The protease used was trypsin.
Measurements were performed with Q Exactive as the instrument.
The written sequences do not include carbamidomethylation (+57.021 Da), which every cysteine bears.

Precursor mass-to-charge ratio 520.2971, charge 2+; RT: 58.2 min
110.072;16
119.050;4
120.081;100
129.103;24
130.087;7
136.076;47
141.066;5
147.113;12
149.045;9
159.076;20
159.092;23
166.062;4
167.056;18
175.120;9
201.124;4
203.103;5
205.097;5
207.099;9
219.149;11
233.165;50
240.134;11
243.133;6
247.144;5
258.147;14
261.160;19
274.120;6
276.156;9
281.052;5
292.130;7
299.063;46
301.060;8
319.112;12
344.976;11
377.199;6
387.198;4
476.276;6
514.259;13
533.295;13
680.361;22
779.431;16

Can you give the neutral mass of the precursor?
The value is 1038.580 Da, the product of (m/z − 1.00728) and 2.

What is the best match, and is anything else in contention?
1. LFVFGSLEK: 99%

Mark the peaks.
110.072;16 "?"
119.050;4 "?"
120.081;100 "immonium F"
129.103;24 "y1-H2O"
130.087;7 "y1-NH3"
136.076;47 "?"
141.066;5 "?"
147.113;12 "y1"
149.045;9 "?"
159.076;20 "?"
159.092;23 "?"
166.062;4 "?"
167.056;18 "?"
175.120;9 "?"
201.124;4 "internal SL"
203.103;5 "?"
205.097;5 "internal FG"
207.099;9 "?"
219.149;11 "internal FV-CO"
233.165;50 "a2"
240.134;11 "?"
243.133;6 "internal LE"
247.144;5 "internal FV"
258.147;14 "y2-H2O"
261.160;19 "b2"
274.120;6 "internal FGS-H2O"
276.156;9 "y2"
281.052;5 "?"
292.130;7 "internal FGS"
299.063;46 "?"
301.060;8 "?"
319.112;12 "?"
344.976;11 "?"
377.199;6 "?"
387.198;4 "?"
476.276;6 "y4"
514.259;13 "?"
533.295;13 "y5"
680.361;22 "y6"
779.431;16 "y7"

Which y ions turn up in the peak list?
y1, y2, y4, y5, y6 and y7.

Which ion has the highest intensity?
Assignment for m/z 120.081: immonium F, i.e. the immonium ion of phenylalanine.

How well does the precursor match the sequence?
Using the theoretical m/z of 520.2948, one obtains an error of +4.5 ppm.

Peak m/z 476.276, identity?
mz=476.276; ion=y4; description=the last 4 residues (SLEK), charge 1+